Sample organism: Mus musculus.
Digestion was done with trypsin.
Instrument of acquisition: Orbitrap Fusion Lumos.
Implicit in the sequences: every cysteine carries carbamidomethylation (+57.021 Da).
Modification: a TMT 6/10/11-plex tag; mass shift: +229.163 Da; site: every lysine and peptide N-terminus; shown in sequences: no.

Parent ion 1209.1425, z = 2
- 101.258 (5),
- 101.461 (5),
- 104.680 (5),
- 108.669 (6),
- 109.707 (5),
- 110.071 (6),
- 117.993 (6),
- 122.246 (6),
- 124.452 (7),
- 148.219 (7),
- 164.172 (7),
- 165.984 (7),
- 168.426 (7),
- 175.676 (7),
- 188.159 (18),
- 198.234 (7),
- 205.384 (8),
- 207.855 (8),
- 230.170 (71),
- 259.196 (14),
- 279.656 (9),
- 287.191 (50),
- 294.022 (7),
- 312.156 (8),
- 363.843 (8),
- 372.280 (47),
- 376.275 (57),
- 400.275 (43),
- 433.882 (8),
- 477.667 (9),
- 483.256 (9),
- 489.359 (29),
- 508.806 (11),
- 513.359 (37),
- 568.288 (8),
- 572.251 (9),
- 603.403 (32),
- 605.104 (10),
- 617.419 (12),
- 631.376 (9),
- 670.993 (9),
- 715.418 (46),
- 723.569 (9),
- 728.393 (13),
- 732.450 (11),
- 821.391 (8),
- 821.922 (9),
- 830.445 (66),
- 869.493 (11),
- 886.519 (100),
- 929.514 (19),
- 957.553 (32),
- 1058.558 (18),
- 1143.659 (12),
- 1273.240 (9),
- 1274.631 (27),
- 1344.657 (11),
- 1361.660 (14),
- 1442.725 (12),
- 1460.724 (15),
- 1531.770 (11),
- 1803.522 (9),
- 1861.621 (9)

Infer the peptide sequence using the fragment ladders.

The precursor's neutral mass is 2416.270 Da, given m/z 1209.1425 and charge 2+.

From a start of water plus a proton (19.018), the y ions read from the C-terminal end:
y1 376.275: +357.257 = K(+229.16)
y2 489.359: +113.084 = L/I
y3 603.403: +114.044 = N
y4 732.450: +129.047 = E
y6 886.519: +154.069 = possibly G + P (order not shown)
y7 957.553: +71.034 = A
y9 1143.659: +186.106 = possibly S + V (order not shown)
The whole peptide (MH+) lies 1273.62 above the last y ion, matching a gap, left open

b ladder from the N-terminus, baseline proton = 1.007:
b1 287.191: +286.184 = G with the terminal +229.16
b2 400.275: +113.084 = L/I
b3 513.359: +113.084 = L/I
b5 715.418: +202.059 = possibly A + M, or D + S (order not shown)
b6 830.445: +115.027 = D
b7 929.514: +99.069 = V
b8 1058.558: +129.044 = E
b10 1274.631: +216.073 = possibly D + T, or E + S (order not shown)
b11 1361.660: +87.029 = S
b12 1460.724: +99.064 = V
b13 1531.770: +71.046 = A

From these steps alone: GLL[202.059]DVE[216.073]SVA[154.069]ENLK. I and L are not distinguished.

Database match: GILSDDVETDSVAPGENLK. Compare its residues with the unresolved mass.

- SD: calculated 202.059, observed 202.059
- TD: calculated 216.075, observed 216.073
- PG: calculated 154.074, observed 154.069
Total: 2416.274 Da calculated, 2416.270 Da from the precursor.

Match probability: 0.99
Ion assignments: 886.519: y6; 230.170: cleaved tag; 830.445: b6; 376.275: y1; 287.191: b1; 372.280: a2; 715.418: b5; 400.275: b2; 513.359: b3; 957.553: y7; 603.403: y3; 489.359: y2; 1274.631: b10; 929.514: b7; 1058.558: b8; 1460.724: b12; 1361.660: b11; 259.196: a1; 1143.659: y9; 1442.725: b12-H2O; 1531.770: b13; 869.493: y6-NH3; 732.450: y4